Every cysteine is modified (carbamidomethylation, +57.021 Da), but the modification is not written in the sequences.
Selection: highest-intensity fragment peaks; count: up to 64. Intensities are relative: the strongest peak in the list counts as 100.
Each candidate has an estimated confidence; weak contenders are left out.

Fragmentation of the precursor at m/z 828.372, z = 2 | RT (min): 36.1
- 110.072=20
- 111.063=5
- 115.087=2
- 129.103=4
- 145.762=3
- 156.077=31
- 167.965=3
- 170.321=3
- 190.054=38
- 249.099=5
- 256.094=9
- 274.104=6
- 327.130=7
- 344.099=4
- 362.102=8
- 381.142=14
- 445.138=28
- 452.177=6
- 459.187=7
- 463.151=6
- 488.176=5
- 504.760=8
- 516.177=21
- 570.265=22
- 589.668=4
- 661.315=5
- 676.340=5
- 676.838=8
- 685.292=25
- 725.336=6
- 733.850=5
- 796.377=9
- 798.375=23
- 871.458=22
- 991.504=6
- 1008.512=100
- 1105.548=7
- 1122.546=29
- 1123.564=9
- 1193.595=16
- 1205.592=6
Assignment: [+43.0058]-M[+15.9949]NGTANPLLDREEH
P(correct): 0.90
Lower-ranked matches: none close
Elemental formula: C66H106N22O26S
Monoisotopic mass: 1654.7369 Da
Share of listed intensity explained: 55%
Protein: ELL-associated factor 1 (EAF1, Q96JC9)
Neutral mass: 1654.729 Da
Fragment matches:
m/z 156.077: y1
m/z 570.265: y4
m/z 685.292: y5
m/z 798.375: y6
m/z 1008.512: y8
m/z 504.760: y8^2
m/z 1122.546: y9
m/z 1193.595: y10
m/z 676.340: y12^2
m/z 344.099: b3-H2O
m/z 796.377: precursor-CH4SO^2
m/z 110.072: Imm-H
m/z 676.838: y12^2+i

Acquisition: Sampled organism(s): Homo sapiens. The data were collected using HCD fragmentation.